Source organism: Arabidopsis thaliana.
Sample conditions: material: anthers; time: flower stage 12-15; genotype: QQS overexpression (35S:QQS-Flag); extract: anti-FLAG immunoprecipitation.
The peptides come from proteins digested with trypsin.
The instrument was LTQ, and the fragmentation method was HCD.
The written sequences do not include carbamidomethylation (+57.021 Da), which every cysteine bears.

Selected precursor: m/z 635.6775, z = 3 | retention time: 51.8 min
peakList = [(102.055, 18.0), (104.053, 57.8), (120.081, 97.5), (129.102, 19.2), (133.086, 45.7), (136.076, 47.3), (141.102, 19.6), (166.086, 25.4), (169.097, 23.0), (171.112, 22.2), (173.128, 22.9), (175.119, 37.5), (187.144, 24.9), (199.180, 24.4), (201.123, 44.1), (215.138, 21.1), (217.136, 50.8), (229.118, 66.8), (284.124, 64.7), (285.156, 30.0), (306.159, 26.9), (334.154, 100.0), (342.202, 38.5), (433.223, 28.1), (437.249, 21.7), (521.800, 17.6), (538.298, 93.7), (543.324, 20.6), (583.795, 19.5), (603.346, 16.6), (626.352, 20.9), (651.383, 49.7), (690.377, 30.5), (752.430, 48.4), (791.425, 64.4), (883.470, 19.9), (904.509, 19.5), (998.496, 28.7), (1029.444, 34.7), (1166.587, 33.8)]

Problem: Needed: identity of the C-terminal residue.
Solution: R, that is, arginine.

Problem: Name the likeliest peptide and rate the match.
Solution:
1) VELINGLPADMTITVYR: almost certain

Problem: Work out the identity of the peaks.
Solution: {"175.119": "y1+", "437.249": "y3+", "538.298": "y4+", "651.383": "y5+", "752.430": "y6+", "883.470": "y7+", "998.496": "y8+", "1166.587": "y10+", "583.795": "y10++", "229.118": "b2+", "342.202": "b3+", "626.352": "b6+", "201.123": "a2+", "141.102": "int PA-CO", "169.097": "int PA", "171.112": "int GL", "187.144": "int TI-CO", "215.138": "int TI", "284.124": "int PAD", "285.156": "int ING", "102.055": "imm E", "104.053": "imm M", "136.076": "imm Y"}